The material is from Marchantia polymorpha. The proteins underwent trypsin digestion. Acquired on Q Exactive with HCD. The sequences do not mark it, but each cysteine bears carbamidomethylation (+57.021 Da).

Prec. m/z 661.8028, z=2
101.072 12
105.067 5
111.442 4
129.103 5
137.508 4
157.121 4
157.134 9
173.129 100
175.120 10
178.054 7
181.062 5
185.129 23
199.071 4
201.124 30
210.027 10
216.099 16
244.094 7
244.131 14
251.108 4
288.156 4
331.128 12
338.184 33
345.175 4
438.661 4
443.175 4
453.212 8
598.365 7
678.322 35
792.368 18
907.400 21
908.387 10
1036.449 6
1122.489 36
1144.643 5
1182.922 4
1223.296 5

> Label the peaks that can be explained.
- 101.072: Imm-Q
- 173.129: a2
- 175.120: y1
- 201.124: b2
- 216.099: int(SQ)
- 244.094: int(QD)
- 288.156: b3
- 331.128: int(SQD)
- 338.184: y2
- 453.212: y3
- 678.322: y5
- 792.368: y6
- 907.400: y7
- 1122.489: y9

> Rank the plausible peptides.
TVSQDNPQDYR
P(correct): 99%